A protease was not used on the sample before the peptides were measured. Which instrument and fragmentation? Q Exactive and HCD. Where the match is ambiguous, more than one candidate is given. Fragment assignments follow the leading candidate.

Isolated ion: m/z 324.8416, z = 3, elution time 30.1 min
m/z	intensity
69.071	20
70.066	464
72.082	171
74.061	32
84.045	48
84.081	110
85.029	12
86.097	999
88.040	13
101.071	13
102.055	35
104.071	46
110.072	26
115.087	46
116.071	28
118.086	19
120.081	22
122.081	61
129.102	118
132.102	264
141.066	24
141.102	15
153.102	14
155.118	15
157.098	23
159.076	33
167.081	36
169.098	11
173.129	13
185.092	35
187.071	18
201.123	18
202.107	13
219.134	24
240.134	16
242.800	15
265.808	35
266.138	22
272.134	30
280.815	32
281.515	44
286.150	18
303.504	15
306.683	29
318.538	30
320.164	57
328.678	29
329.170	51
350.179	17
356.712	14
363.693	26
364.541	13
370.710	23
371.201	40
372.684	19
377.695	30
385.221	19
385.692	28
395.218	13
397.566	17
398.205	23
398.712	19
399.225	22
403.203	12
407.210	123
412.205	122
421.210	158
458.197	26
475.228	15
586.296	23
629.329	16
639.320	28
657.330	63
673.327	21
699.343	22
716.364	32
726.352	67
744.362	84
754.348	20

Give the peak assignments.
  70.066 imm(P)
  84.045 imm(E-H2O)
  84.081 imm(K-NH3)
  86.097 imm(L/I)
  88.040 imm(D)
  102.055 imm(E)
  132.102 y1
  141.102 int. AP-CO
  157.098 int. PS-CO
  159.076 a2
  167.081 int. PS-H2O
  169.098 int. AP
  185.092 int. PS
  187.071 b2
  201.123 y2-H2O
  219.134 y2
  272.134 int. RD
  286.150 int. ER
  320.164 b6-H2O^2
  329.170 b6^2
  377.695 b7^2
  412.205 b8-H2O^2
  421.210 b8^2
  458.197 b4
  586.296 b5
  639.320 b6-H2O
  657.330 b6

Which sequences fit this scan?
GERDKAPSL 99%

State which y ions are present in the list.
y1 and y2.

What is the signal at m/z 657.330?
Assignment for m/z 657.330: b6, i.e. the first 6 residues (GERDKA), charge 1+.